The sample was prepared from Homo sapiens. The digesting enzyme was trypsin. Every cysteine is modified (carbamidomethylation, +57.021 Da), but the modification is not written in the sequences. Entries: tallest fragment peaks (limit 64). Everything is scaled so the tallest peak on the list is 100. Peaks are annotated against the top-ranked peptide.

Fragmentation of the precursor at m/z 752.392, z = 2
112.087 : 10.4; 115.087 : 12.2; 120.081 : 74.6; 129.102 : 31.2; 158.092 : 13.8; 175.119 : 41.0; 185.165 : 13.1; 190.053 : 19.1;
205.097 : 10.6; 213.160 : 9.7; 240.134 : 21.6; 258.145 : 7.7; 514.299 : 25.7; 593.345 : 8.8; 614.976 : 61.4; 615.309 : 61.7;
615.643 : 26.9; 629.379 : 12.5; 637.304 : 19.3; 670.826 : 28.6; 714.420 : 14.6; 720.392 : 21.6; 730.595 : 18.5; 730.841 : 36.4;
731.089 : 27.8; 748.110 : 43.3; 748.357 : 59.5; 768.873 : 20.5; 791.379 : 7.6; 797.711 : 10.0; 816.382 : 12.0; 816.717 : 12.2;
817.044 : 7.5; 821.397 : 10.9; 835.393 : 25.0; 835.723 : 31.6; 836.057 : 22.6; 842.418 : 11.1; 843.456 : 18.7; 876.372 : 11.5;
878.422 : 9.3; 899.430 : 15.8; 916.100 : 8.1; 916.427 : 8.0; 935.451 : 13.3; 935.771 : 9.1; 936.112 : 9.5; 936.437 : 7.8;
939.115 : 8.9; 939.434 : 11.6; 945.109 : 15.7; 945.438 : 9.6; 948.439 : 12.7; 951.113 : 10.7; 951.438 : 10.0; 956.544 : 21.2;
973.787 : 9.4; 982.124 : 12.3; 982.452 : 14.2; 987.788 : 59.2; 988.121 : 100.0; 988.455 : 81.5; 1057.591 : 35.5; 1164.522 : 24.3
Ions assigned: 175.119 (y1), 1057.591 (y9), 514.299 (y4), 720.392 (prec-CH4SO++), 956.544 (y8), 190.053 (b1), 843.456 (y7), 714.420 (y6), 158.092 (y1-NH3), 112.087 (Imm-R-NH3), 593.345 (y10++)
Candidate: [Acetyl]-M[Oxidation]EKTLETVPLER, probability 90%
Modifications: acetylation on the N-terminus and oxidation on M1
Chemical formula: C64H110N16O23S
Cleavages seen: 8 of 11
Precursor neutral mass: 1502.769 Da
Order not shown by the fragments: T7-V8, P9-E11